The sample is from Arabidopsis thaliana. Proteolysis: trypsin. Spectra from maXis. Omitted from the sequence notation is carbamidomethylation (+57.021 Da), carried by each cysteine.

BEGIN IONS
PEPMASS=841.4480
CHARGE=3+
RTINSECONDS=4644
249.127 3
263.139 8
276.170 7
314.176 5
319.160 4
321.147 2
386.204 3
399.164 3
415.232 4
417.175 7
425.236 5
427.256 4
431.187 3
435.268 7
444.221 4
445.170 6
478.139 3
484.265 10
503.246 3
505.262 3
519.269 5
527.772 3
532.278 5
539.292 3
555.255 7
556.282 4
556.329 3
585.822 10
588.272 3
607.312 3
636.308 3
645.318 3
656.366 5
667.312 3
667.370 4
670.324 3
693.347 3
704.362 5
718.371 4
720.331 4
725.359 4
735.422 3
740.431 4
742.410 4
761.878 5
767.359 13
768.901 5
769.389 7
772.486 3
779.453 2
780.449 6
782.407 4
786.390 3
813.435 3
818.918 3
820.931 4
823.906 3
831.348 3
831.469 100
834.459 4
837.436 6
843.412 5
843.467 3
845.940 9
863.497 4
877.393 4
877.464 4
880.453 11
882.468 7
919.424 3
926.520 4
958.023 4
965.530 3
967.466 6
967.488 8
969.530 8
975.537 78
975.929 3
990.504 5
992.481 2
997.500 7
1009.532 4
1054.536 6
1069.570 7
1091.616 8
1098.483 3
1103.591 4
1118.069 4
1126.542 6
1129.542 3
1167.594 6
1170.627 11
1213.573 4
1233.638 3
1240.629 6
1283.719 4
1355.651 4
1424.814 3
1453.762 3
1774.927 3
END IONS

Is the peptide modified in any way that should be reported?
Reportable modification: yes; cyclisation to pyroglutamate on the N-terminus.

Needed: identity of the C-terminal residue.
The residue is arginine (R).

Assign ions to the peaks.
435.268 [y3+ +FLR] | 831.469 [y7+] | 1069.570 [y9+ +TH] | 1170.627 [y10+ +T] | 585.822 [y10++] | 1283.719 [y11+ +L] | 820.931 [y14++ +DEL] | 877.464 [y15++ +L] | 975.537 [y17++ +PV] | 742.410 [y19+++ +FK] | 445.170 [b4+] | 670.324 [b6+ +KP] | 769.389 [b7+ +V] | 882.468 [b8+ +L] | 997.500 [b9+ +D] | 1126.542 [b10+ +E] | 1453.762 [b13+ +LLT] | 1118.069 [b20++] | 555.255 [b5-H2O+] | 718.371 [b13-H2O++] | 768.901 [b14-H2O++] | 837.436 [b15-H2O++] | 417.175 [a4+] | 276.170 [int FK] | 425.236 [int PVLD] | 667.370 [int PVLDEL]

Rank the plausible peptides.
1. [-17.0265]-QADFKPVLDELLTTHPGLEFLR, 99%